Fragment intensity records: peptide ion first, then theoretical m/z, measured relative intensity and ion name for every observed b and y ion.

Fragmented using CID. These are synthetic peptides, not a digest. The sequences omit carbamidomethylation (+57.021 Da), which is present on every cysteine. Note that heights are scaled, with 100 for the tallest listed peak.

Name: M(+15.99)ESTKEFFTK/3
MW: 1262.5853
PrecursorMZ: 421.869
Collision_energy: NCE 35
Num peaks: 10
248.160 18 y2
271.652 9 y4++
277.085 18 b2
395.229 64 y3
450.745 18 y7++
494.261 100 y8++
542.297 27 y4
558.782 27 y9++
559.247 27 b9++
671.340 18 y5

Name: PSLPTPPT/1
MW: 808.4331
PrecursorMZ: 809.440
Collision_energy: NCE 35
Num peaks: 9
298.176 2 b3
314.171 100 y3
395.229 2 b4
415.219 1 y4
496.277 19 b5
512.271 57 y5
593.329 4 b6
625.356 16 y6
690.382 6 b7

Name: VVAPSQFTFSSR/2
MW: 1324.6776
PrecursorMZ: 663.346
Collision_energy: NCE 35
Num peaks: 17
199.144 6 b2
262.151 1 y2
270.181 10 b3
349.183 3 y3
436.717 1 y7++
454.266 1 b5
480.233 2 y8++
528.759 100 y9++
564.278 54 y10++
597.299 4 y5
613.812 4 y11++
744.367 2 y6
959.458 3 y8
977.509 2 b9
1056.511 44 y9
1064.541 1 b10
1127.548 22 y10

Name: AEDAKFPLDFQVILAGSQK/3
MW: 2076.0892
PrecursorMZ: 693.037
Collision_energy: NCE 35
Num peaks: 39
258.127 2 b5++
316.114 3 b3
358.719 3 y7++
362.203 24 y3
387.151 6 b4
408.253 2 y8++
419.225 57 y4
472.282 10 y9++
490.262 49 y5
494.243 3 b9++
515.246 14 b5
545.816 6 y10++
567.777 8 b10++
603.346 41 y6
631.806 43 b11++
659.872 2 y12++
662.314 18 b6
681.340 100 b12++
708.398 5 y13++
716.430 59 y7
737.882 49 b13++
781.932 3 y14++
794.424 42 b14++
815.499 31 y8
829.943 60 b15++
845.980 2 y15++
858.454 41 b16++
872.451 6 b8
881.499 2 y16++
901.970 4 b17++
939.012 10 y17++
943.557 12 y9
965.999 12 b18++
987.478 10 b9
1003.533 3 y18++
1090.625 1 y10
1134.547 6 b10
1262.605 3 b11
1361.674 2 b12

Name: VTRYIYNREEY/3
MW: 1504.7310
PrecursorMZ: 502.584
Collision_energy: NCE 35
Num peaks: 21
182.081 10 y1
201.123 2 b2
260.648 1 b4++
317.190 4 b5++
355.659 2 y5++
398.721 6 b6++
437.190 10 y6++
440.166 2 y3
455.743 3 b7++
493.733 16 y7++
520.288 3 b4
533.793 7 b8++
596.267 4 y4
598.315 7 b9++
633.372 7 b5
653.315 9 y9++
662.836 100 b10++
703.839 17 y10++
710.310 17 y5
796.435 1 b6
873.374 8 y6

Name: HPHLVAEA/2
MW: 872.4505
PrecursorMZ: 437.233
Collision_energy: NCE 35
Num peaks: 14
219.098 3 y2
235.119 14 b2
290.135 6 y3
292.669 1 b5++
328.187 8 b6++
372.178 1 b3
389.203 5 y4
392.709 100 b7++
485.262 3 b4
584.330 14 b5
639.346 9 y6
655.367 13 b6
736.399 4 y7
784.410 3 b7

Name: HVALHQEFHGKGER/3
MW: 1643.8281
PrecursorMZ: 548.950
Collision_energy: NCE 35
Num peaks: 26
175.119 3 y1
237.135 13 b2
308.172 1 b3
342.183 4 y6++
343.690 2 b6++
361.183 3 y3
408.212 3 b7++
415.717 7 y7++
421.256 3 b4
480.238 1 y8++
481.746 3 b8++
489.278 2 y4
558.315 2 b5
612.797 13 y10++
642.833 3 b11++
669.339 9 y11++
683.358 7 y6
686.373 1 b6
704.858 100 y12++
735.865 7 b13++
754.392 23 y13++
815.416 4 b7
830.427 5 y7
959.469 2 y8
962.484 2 b8
1087.528 2 y9

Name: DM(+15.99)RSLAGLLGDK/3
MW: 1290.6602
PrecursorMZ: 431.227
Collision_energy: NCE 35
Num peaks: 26
147.113 7 y1
216.626 8 y4++
253.605 6 b4++
262.140 9 y2
263.070 4 b2
273.168 8 y5++
301.679 16 y6++
310.147 33 b5++
319.161 100 y3
337.198 55 y7++
345.666 70 b6++
374.176 18 b7++
393.740 2 y8++
419.171 10 b3
487.260 74 b9++
506.203 8 b4
515.306 7 y10++
515.771 9 b10++
545.329 18 y5
573.285 4 b11++
602.351 93 y6
619.287 33 b5
673.388 62 y7
690.324 16 b6
747.345 15 b7
860.429 15 b8

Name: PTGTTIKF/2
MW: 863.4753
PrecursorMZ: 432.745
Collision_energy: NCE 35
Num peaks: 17
166.086 54 y1
199.108 30 b2
256.129 3 b3
294.181 36 y2
305.184 2 y5++
333.695 3 y6++
350.205 18 b7++
357.177 11 b4
384.219 4 y7++
407.265 10 y3
458.225 8 b5
508.313 12 y4
571.309 66 b6
609.361 6 y5
666.382 100 y6
699.404 55 b7
767.430 42 y7

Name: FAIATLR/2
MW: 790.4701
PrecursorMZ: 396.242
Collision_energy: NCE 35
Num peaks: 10
219.113 56 b2
287.190 24 y5++
288.203 4 y2
332.197 22 b3
389.251 16 y3
403.234 2 b4
460.288 57 y4
504.282 1 b5
573.372 100 y5
644.409 6 y6